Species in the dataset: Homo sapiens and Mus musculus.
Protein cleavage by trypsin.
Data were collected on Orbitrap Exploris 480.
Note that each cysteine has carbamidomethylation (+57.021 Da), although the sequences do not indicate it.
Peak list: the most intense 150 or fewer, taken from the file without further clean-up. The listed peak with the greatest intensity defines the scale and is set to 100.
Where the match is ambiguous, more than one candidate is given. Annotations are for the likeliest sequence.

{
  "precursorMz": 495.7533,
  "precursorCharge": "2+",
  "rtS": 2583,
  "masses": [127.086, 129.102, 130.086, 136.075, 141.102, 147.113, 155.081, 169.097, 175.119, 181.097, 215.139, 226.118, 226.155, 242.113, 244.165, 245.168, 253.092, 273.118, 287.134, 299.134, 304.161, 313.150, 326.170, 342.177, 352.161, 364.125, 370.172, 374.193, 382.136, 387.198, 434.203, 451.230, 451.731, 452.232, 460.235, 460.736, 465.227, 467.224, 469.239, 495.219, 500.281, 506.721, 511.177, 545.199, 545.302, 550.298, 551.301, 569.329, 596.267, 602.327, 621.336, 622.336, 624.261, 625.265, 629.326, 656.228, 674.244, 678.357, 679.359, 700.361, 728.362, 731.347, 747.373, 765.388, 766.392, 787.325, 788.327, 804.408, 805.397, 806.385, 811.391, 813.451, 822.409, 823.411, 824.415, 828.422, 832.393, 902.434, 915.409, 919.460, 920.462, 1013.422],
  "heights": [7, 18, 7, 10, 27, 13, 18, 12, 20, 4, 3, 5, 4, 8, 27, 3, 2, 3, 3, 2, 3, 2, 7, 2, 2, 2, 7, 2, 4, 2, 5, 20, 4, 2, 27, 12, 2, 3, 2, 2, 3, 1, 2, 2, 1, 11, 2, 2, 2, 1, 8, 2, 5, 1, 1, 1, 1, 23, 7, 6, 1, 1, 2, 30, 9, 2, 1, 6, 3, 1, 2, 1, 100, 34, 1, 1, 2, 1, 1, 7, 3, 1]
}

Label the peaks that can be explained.
175.119: y_1 | 304.161: y_2 | 451.230: y_3 | 550.298: y_4 | 621.336: y_5 | 678.357: y_6 | 765.388: y_7 | 822.409: y_8 | 919.460: y_9 | 460.235: y_9^2 | 169.097: b_2 | 226.118: b_3 | 313.150: b_4 | 370.172: b_5 | 287.134: y_2-NH3 | 434.203: y_3-NH3 | 747.373: y_7-H2O | 374.193: y_7-H2O^2 | 902.434: y_9-NH3 | 352.161: b_5-H2O | 141.102: a_2 | 342.177: a_5 | 127.086: internal PG-CO | 155.081: internal PG | 242.113: internal PGS | 273.118: internal GSGA | 299.134: internal PGSG | 469.239: internal PGSGAV | 452.232: y_3 13C | 460.736: y_9^2 13C | 551.301: y_4 13C | 622.336: y_5 13C | 679.359: y_6 13C | 766.392: y_7 13C | 823.411: y_8 13C | 824.415: y_8 13C2 | 920.462: y_9 13C

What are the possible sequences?
APGSGAVFER
Estimated confidence: 99%

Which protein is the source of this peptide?
Centrosomal protein of 85 kDa (CEP85, Q6P2H3, Homo sapiens), residues 228 to 237 (other genes whose proteins hold it: 1).

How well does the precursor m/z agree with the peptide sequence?
That is an error of -1.0 ppm, since the calculated m/z is 495.7538.

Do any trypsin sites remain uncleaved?
None.

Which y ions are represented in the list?
y1, y2, y3, y4, y5, y6, y7, y8 and y9.